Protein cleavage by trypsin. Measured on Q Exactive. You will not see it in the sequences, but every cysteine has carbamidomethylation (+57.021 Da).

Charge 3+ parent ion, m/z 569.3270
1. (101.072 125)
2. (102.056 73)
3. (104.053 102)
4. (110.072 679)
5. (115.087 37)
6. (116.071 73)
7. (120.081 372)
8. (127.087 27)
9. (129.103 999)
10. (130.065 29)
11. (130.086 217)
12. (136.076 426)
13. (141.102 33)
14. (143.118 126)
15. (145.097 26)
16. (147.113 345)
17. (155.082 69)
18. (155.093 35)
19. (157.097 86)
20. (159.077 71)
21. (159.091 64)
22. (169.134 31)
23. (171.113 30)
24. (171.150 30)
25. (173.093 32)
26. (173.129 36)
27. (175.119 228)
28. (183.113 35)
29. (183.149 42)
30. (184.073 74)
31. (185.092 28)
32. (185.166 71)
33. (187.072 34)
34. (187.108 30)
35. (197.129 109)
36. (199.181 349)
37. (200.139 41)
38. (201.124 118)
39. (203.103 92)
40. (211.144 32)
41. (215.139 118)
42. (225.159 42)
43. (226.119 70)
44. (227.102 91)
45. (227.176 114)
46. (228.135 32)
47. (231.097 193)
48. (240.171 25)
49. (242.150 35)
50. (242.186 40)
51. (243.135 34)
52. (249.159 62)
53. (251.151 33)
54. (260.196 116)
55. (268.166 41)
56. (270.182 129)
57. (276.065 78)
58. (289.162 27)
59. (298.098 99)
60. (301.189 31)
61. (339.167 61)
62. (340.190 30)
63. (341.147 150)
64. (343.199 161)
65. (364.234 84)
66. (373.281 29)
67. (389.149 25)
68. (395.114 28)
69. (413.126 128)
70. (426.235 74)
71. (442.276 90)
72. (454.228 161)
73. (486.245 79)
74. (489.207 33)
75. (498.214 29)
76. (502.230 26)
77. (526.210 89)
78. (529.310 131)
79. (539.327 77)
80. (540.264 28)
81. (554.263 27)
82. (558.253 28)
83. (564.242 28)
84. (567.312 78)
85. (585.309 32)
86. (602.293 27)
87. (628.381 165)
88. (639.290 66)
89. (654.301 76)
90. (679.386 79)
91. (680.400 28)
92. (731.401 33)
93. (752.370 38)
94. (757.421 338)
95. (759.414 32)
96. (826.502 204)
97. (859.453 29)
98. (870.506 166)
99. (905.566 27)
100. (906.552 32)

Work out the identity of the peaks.
102.06	immonium E
110.07	immonium H
129.10	y1-H2O
130.09	y1-NH3
147.11	y1
199.18	a2
227.18	b2
242.19	y2-H2O
260.20	y2
341.15	internal-PEN
364.23	b3
373.28	y3
389.15	internal-CDL
413.13	internal-HCD
454.23	internal-PENI
526.21	internal-IHCD
567.31	internal-PENIL
602.29	b10-NH3 2+
639.29	b5
680.40	internal-PENILL
731.40	y12-H2O 2+
752.37	b6
826.50	y7

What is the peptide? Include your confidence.
#1 LIHCDLKPENILLK (prob. 99%)

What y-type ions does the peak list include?
y1, y2, y3 and y7.

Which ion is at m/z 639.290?
The identity of the m/z 639.290 peak is b5: the first 5 residues (LIHCD), charge 1+.

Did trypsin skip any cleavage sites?
Zero missed sites.

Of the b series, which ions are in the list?
b2, b3, b5 and b6.